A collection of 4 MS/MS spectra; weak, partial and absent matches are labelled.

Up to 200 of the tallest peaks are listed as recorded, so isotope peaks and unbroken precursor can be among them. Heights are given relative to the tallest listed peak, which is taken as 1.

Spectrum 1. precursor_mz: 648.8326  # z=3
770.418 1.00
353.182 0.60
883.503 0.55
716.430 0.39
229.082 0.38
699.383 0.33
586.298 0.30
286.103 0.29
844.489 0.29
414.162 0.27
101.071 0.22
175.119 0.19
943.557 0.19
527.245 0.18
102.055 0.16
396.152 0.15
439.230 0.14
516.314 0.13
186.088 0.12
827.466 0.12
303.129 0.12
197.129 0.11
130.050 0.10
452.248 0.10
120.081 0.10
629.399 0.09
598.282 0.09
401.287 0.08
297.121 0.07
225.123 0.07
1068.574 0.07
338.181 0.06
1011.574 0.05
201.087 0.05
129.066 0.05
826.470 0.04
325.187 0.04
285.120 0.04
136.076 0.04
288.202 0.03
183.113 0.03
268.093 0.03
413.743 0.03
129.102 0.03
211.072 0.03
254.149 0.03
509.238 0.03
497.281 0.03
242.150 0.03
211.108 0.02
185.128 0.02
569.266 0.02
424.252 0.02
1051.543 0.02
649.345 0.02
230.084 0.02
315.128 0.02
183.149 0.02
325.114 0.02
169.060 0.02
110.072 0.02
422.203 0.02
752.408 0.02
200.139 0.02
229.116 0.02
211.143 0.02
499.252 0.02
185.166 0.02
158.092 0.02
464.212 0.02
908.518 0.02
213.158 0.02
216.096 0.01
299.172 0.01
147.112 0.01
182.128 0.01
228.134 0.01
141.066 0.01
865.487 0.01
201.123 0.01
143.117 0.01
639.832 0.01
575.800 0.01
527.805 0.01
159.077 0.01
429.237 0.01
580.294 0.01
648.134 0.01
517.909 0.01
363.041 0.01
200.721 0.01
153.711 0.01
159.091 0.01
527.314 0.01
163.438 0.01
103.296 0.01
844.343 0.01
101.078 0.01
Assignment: no confident match

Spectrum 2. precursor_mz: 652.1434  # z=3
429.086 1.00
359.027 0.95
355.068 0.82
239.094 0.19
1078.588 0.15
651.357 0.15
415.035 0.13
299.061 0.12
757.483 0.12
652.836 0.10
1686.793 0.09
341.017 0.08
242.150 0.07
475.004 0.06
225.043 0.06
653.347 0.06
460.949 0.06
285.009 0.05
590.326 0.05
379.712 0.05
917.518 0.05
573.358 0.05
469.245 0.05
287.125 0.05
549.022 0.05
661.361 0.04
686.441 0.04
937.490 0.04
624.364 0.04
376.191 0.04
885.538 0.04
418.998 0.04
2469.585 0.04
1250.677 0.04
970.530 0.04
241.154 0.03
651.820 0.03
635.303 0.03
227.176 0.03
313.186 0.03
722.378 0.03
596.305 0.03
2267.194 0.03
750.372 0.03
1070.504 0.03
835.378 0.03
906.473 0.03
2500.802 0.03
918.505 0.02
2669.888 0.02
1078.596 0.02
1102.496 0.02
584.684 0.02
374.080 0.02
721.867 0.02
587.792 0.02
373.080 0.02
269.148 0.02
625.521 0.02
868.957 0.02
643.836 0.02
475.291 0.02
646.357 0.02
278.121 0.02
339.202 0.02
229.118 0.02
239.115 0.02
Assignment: unknown

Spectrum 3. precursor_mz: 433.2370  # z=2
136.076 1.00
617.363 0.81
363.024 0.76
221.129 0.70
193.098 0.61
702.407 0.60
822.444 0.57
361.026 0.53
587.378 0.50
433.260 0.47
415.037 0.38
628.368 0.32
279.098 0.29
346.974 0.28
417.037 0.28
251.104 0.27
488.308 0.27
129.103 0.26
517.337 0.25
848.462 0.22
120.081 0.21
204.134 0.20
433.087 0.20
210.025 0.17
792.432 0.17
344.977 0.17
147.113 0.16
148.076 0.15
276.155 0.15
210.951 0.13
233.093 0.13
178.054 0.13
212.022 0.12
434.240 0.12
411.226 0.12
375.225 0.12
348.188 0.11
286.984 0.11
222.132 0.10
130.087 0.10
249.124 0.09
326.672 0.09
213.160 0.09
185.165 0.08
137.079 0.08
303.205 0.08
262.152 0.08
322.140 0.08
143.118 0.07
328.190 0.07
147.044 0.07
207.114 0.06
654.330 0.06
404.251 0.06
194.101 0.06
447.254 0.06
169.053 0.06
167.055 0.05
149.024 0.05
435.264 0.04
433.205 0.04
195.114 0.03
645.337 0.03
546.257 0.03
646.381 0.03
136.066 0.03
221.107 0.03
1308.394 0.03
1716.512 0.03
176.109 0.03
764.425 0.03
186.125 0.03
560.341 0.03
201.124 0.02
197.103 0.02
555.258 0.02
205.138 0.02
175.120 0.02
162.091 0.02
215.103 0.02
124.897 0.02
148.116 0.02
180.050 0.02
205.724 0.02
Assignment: YDVLVEK
Confidence: very likely
Other contenders: nothing close
Protein's organism: Flavobacterium johnsoniae
Stretches of unproven order: none
What each peak is:
136.076 Imm-Y
702.407 y6
587.378 y5
279.098 b2
251.104 a2
488.308 y4
129.103 y1-18
147.113 y1
276.155 y2
375.225 y3
130.087 y1-17
137.079 Imm-Y M+1
328.190 int. DVL
148.116 y1 M+1

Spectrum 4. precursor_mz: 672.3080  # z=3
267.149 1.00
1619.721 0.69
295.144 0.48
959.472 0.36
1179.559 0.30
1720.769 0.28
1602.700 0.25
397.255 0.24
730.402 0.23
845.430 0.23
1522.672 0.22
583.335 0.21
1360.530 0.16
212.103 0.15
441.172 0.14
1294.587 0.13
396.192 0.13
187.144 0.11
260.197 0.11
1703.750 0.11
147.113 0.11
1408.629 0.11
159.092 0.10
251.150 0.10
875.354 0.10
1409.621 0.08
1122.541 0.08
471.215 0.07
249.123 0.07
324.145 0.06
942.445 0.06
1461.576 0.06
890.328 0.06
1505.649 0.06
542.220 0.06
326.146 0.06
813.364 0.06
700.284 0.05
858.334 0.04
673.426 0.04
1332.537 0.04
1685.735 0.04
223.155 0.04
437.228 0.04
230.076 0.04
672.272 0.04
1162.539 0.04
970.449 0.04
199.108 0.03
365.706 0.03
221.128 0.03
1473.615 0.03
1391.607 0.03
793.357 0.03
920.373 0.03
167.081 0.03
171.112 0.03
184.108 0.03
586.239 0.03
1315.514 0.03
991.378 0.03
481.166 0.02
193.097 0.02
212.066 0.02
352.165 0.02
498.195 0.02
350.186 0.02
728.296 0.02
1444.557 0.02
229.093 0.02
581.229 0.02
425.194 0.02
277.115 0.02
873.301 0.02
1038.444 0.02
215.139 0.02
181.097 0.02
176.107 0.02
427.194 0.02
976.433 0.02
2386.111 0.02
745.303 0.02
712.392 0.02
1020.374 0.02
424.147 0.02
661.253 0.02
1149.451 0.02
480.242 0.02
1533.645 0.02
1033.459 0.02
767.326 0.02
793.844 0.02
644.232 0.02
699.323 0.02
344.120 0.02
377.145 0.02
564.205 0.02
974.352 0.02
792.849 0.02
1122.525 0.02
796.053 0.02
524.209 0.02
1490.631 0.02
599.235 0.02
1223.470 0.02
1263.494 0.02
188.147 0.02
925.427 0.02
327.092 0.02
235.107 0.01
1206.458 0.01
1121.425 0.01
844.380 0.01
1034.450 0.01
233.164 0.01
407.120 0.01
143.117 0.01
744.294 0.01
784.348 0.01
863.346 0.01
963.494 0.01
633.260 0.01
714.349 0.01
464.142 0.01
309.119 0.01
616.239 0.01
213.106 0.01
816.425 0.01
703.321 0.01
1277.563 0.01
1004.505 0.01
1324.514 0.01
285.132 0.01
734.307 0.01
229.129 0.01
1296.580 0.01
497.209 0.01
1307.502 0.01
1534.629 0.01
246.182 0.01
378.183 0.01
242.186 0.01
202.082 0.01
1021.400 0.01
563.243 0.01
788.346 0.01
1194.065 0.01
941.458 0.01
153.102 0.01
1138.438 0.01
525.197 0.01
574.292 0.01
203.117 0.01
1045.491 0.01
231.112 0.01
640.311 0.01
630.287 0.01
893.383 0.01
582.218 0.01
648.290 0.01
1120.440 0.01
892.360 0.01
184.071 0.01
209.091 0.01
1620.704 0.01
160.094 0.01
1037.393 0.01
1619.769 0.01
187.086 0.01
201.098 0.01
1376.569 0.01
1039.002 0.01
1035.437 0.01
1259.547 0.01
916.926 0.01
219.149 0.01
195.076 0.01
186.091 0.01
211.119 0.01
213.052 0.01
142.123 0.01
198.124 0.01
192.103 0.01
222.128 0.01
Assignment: FFTPNNDGYNDFWHIK
Confidence: near certain
Other contenders: nothing close
Protein's organism: Flavobacterium johnsoniae
Stretches of unproven order: none
What each peak is:
267.149 a2
1619.721 y13
295.144 b2
959.472 y7
1179.559 y9
1720.769 y14
1602.700 y13-17
397.255 y3
730.402 y5
845.430 y6
1522.672 y12
583.335 y4
212.103 int. PN
441.172 int. PNND
1294.587 y10
396.192 b3
260.197 y2
1703.750 y14-17
147.113 y1
1408.629 y11
159.092 Imm-W
251.150 int. HI
1409.621 y11 M+1
1122.541 y8
471.215 int. FWH
249.123 int. FT
324.145 int. WH
942.445 y7-17
1505.649 y12-17
326.146 int. PNN
223.155 int. HI-28
437.228 int. WHI
230.076 int. ND
1162.539 y9-17
199.108 int. TP
365.706 y5^2
221.128 int. FT-28
1391.607 y11-17
171.112 int. TP-28
184.108 int. PN-28
586.239 int. DFWH
498.195 int. PNNDG
229.093 int. NN
181.097 int. TP-18
427.194 int. TPNN
661.253 int. PNNDGY
480.242 y7^2
344.120 int. NND
377.145 int. NDF
925.427 y15-18^2
213.106 int. PN M+1
703.321 b6-18
1277.563 y10-17
378.183 b3-18
242.186 y2-18
202.082 int. ND-28
941.458 y7-18
231.112 int. FT-18
893.383 b8
160.094 Imm-W M+1
201.098 int. NN-28

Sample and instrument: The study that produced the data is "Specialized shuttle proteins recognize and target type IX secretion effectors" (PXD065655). The sample analysed here came from Flavobacterium johnsoniae. Protein digestion was performed with trypsin. Run on Q Exactive Plus. The peak lists were processed by MaxQuant, which moves fragments of known charge to their 1+ m/z.